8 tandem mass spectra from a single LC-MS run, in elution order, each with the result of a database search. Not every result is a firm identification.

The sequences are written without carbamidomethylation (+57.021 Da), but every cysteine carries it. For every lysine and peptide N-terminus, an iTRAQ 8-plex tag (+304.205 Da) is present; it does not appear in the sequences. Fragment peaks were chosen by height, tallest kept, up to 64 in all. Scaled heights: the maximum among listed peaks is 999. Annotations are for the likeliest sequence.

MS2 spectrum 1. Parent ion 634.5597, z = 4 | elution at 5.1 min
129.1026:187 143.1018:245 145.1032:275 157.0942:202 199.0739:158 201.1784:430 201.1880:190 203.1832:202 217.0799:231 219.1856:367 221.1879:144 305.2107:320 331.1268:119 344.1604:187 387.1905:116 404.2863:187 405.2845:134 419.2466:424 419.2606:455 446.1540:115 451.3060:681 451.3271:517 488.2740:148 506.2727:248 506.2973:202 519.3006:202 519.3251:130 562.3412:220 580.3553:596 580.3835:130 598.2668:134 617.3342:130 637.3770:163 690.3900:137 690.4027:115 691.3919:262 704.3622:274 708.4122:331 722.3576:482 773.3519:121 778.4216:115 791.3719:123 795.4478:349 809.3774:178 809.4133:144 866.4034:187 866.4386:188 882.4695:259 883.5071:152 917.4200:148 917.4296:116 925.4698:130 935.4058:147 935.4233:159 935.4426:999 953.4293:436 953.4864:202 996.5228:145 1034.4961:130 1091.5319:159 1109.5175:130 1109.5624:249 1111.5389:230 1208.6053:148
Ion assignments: 451.3271: y1; 580.3553: y2; 708.4122: y3; 795.4478: y4; 882.4695: y5; 996.5228: y6; 1111.5389: y7; 419.2606: b1; 506.2973: b2; 722.3576: b4; 809.3774: b5; 866.4034: b6; 953.4293: b7; 1109.5175: b9; 1208.6053: b10; 562.3412: y2-H2O; 690.4027: y3-H2O; 691.3919: y3-NH3; 778.4216: y4-NH3; 488.2740: b2-H2O; 704.3622: b4-H2O; 791.3719: b5-H2O; 935.4426: b7-H2O; 1034.4961: b8-H2O; 1091.5319: b9-H2O; 129.1026: internal VG-CO; 157.0942: internal VG; 217.0799: internal SE; 305.2107: intact tag
Best candidate: NSESSGSVGVDTN(deam)NSSQEK (confidence 0.70) or NSESSGSVGVDTNN(deam)SSQEK (confidence 0.15) or NSESSGSVGVDTNNSSQEK with an M+1 precursor (confidence 0.10)
Protein's organism: Arachis hypogaea

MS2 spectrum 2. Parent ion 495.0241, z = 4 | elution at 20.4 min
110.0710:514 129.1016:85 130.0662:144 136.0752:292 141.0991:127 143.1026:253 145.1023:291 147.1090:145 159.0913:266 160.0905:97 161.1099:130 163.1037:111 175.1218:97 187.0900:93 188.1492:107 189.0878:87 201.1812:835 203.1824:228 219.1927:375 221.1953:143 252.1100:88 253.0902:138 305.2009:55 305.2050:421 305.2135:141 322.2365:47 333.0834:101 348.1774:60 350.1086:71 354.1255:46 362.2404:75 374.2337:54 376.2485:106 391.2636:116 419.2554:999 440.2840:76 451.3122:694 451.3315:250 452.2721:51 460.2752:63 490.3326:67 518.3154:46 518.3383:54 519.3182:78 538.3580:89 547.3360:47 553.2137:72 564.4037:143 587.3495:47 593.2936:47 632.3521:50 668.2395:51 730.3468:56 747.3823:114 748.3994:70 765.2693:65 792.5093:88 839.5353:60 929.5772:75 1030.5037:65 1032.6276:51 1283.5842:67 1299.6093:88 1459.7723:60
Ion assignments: 451.3122: y1; 564.4037: y2; 792.5093: y4; 929.5772: y5; 419.2554: b1; 518.3154: b2; 747.3823: b4; 1299.6093: b8; 1030.5037: b6-NH3; 391.2636: a1; 490.3326: a2; 553.2137: internal DWNH; 110.0710: immonium H; 159.0913: immonium W; 305.2135: intact tag; 519.3182: b2 13C
Best candidate: NVNDWNHDLLK with an M+1 precursor (confidence 0.95)

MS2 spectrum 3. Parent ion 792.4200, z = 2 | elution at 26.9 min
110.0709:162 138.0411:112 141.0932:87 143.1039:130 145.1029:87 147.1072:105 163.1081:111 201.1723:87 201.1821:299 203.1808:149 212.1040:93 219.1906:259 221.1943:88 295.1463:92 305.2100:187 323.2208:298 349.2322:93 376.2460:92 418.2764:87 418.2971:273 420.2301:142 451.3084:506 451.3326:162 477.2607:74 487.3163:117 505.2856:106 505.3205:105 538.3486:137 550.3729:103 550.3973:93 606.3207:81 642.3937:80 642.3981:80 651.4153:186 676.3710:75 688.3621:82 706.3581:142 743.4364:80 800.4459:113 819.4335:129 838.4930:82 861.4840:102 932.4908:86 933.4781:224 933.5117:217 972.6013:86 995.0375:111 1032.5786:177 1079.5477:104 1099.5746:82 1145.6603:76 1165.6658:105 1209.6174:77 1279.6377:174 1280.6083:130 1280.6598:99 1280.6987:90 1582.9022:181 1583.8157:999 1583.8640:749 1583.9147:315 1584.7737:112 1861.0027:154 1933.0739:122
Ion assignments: 932.4908: y8; 1079.5477: y9; 376.2460: b1; 505.2856: b2; 305.2100: intact tag
Best candidate: AEFLSTVENNR (confidence 0.30) or other (confidence 0.70)

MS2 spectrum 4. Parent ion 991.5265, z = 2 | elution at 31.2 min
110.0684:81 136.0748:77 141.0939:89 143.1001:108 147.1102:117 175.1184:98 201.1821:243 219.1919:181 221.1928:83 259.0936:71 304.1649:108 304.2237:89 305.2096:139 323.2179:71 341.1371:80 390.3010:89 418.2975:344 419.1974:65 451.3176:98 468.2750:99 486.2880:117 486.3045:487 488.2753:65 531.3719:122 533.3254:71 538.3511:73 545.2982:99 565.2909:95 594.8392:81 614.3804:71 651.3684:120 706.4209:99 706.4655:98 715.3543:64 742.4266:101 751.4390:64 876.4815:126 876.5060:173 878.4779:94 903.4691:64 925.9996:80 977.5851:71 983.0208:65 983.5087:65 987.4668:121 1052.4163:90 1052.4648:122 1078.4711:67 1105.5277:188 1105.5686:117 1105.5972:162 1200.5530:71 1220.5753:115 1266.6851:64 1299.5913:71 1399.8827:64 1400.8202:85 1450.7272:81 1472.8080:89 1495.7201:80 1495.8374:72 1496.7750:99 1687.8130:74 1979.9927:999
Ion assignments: 175.1184: y1; 486.3045: y4; 1105.5686: y10; 1220.5753: y11; 418.2975: b1; 531.3719: b2; 876.5060: b5; 1266.6851: b9; 390.3010: a1; 304.1649: internal GFV
Best candidate: ILTEN(deam)GFVSNDPTLR with an M+1 precursor (confidence 0.55) or other (confidence 0.45)

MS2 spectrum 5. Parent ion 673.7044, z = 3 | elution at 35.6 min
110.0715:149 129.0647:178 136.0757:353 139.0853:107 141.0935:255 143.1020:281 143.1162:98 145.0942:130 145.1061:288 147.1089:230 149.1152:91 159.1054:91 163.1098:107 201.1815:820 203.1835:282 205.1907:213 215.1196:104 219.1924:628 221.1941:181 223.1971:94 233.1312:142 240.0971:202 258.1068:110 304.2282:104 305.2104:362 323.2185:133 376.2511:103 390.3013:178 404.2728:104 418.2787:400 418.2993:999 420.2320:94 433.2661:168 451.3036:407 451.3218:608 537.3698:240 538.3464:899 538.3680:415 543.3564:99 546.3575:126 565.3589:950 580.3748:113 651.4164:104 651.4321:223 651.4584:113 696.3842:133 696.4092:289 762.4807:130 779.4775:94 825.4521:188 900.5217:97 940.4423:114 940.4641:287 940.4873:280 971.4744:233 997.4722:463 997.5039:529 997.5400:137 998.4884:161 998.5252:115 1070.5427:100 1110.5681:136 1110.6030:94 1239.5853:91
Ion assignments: 451.3218: y1; 538.3464: y2; 651.4321: y3; 779.4775: y4; 418.2993: b1; 565.3589: b2; 696.4092: b3; 825.4521: b4; 940.4641: b5; 997.5039: b6; 1110.5681: b7; 762.4807: y4-NH3; 390.3013: a1; 537.3698: a2; 305.2104: intact tag; 538.3680: a2 13C
Best candidate: LFMEN(deam)GIEQLSK with an M+1 precursor (confidence 0.90)

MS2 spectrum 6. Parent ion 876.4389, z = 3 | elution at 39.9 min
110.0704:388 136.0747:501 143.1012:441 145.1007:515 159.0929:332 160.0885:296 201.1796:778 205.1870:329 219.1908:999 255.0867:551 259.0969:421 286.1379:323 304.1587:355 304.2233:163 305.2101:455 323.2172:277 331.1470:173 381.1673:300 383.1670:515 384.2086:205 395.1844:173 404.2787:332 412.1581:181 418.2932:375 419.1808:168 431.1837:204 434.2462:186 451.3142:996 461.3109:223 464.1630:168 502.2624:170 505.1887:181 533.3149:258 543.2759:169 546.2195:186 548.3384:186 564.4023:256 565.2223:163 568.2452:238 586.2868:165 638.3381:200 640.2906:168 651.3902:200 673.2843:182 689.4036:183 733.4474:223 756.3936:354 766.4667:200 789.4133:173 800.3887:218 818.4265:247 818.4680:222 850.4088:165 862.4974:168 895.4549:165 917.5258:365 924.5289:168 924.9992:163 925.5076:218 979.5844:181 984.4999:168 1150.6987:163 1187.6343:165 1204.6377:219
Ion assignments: 451.3142: y1; 404.2787: b1; 461.3109: b2; 689.4036: b4; 818.4680: b5; 917.5258: b6; 1204.6377: b9; 925.5076: y5-H2O; 136.0747: immonium Y
Best candidate: VGIN(deam)EVAESMMAFNTNYK (confidence 0.30) or other (confidence 0.70)

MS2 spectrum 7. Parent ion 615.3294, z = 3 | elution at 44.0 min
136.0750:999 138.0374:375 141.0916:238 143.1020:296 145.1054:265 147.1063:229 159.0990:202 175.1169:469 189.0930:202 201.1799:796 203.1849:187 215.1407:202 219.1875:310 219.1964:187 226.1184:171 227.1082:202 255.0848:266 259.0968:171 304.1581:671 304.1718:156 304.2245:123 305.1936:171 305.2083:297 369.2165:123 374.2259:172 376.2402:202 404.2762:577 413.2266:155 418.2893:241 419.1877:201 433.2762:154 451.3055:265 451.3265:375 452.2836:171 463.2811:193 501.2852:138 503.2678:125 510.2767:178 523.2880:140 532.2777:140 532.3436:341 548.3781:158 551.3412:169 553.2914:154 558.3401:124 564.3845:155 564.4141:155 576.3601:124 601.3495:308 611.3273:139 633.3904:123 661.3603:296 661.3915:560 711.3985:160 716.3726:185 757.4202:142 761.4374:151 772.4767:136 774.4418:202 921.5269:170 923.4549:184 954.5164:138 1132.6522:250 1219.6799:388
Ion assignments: 175.1169: y1; 304.1581: y2; 419.1877: y3; 532.2777: y4; 923.4549: y7; 404.2762: b1; 532.3436: b2; 661.3915: b3; 921.5269: b5; 633.3904: a3; 523.2880: internal LFVY; 136.0750: immonium Y
Best candidate: VQELFVYEIN(deam)ER (confidence 0.99)
Precursor error: -0.4 ppm | Protein's organism: Arachis hypogaea

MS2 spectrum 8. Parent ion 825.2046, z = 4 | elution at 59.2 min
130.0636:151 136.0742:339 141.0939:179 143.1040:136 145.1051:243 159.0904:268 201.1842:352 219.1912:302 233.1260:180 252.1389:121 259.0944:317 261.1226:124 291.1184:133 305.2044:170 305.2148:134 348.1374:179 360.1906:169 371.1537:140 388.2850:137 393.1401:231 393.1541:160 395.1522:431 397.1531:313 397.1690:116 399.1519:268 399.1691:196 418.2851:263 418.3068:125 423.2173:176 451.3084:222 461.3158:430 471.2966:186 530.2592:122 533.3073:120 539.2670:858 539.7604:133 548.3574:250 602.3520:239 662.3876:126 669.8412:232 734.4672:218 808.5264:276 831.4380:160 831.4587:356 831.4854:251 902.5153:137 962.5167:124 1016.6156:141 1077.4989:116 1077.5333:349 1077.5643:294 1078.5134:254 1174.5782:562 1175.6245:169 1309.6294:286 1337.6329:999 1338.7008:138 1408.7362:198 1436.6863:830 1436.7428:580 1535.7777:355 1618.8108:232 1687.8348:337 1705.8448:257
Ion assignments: 831.4854: y12 2+; 461.3158: b1; 831.4587: b5; 962.5167: b6; 1077.5333: b7; 539.2670: b7 2+; 1174.5782: b8; 1337.6329: b9; 1436.6863: b10; 1535.7777: b11; 530.2592: b7-H2O 2+; 1618.8108: b12-H2O; 1705.8448: b13-H2O; 360.1906: internal PYV; 371.1537: internal PASN(deam); 136.0742: immonium Y; 159.0904: immonium W
Best candidate: RPASN(deam)MDPYVVTSLIADTTILWKP (confidence 0.85) or other (confidence 0.15)
Precursor error: -1.4 ppm | Protein's organism: Arachis hypogaea

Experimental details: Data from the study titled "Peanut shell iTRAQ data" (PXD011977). The origin of the sample is Arachis hypogaea. Protein cleavage by trypsin. The mass spectrometer was TripleTOF 5600.